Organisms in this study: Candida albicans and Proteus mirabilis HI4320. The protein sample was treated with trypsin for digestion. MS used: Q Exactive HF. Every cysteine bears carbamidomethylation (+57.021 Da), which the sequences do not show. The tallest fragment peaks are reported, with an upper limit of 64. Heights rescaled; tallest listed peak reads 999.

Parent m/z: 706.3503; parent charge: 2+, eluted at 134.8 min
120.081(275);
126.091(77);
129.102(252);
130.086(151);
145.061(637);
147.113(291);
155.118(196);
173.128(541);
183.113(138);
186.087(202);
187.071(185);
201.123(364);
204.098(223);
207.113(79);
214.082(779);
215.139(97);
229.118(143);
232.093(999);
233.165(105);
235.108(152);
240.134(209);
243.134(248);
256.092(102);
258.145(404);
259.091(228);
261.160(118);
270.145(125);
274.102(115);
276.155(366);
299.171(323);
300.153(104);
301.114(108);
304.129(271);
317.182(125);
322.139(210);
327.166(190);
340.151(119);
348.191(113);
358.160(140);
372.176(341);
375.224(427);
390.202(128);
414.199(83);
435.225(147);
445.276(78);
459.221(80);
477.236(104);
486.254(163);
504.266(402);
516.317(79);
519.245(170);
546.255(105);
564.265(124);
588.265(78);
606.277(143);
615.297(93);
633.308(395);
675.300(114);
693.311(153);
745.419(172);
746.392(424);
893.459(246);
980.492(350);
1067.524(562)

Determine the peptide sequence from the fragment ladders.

A precursor at m/z 706.3503 with charge 2+ means a neutral mass of 1410.686 Da.

Reading from the C-terminal end, the y series starts at water plus a proton (19.018):
y1 147.113: +128.095 = K
y2 276.155: +129.042 = E
y3 375.224: +99.069 = V
y4 504.266: +129.042 = E
y5 633.308: +129.042 = E
y6 746.392: +113.084 = L/I
y7 893.459: +147.067 = F
y8 980.492: +87.033 = S
y9 1067.524: +87.032 = S
Last y ion to whole peptide (MH+): 344.17 = an unread stretch

b series, reading in from the N-terminus, initial value a proton (1.007):
b2 145.061: +144.054 = a gap, perhaps G + S
b3 232.093: +87.032 = S
b? 519.245: +287.152 = a gap, perhaps M + R

Given the precursor mass, the b ion at 232.093 and the y ion at 1067.524 break bonds that are 113.08 apart: L/I

Partial sequence: <gap 144.054>SLSSFLEEVEK. L is written for L/I.

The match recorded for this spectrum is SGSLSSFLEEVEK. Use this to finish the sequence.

144.054: SG, 144.053 by calculation
The whole peptide comes to 1410.688 Da, against 1410.686 measured.

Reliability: 99%
Annotated peaks: 232.093 is b(3); 214.082 is b(3)-H2O; 145.061 is b(2); 1067.524 is y(9); 173.128 is int(SL-CO); 375.224 is y(3); 746.392 is y(6); 258.145 is y(2)-H2O; 504.266 is y(4); 633.308 is y(5); 276.155 is y(2); 201.123 is int(SL); 980.492 is y(8); 372.176 is int(LEE); 147.113 is y(1); 120.081 is imm(F); 304.129 is int(SSF-H2O); 129.102 is y(1)-H2O; 243.134 is int(LE); 893.459 is y(7); 259.091 is int(EE); 204.098 is a(3); 322.139 is int(SSF); 327.166 is b(4)-H2O; 519.245 is b(6); 486.254 is y(4)-H2O; 235.108 is int(SF); 130.086 is y(1)-NH3; 435.225 is int(LSSF); 229.118 is int(EV); 358.160 is int(EEV); 183.113 is int(SL-H2O); 390.202 is int(FLE); 340.151 is int(EEV-H2O); 261.160 is int(FL); 348.191 is int(SFL); 233.165 is int(FL-CO); 477.236 is int(SFLE); 215.139 is int(LE-CO); 615.297 is y(5)-H2O; 414.199 is b(5)-H2O; 207.113 is int(SF-CO)
Probable second peptide in the scan: SGETEDATIADLAVGTAAGQIK (3+, m/z 706.69): 274.102 is b(3); 445.276 is y(4); 516.317 is y(5); 745.419 is y(8)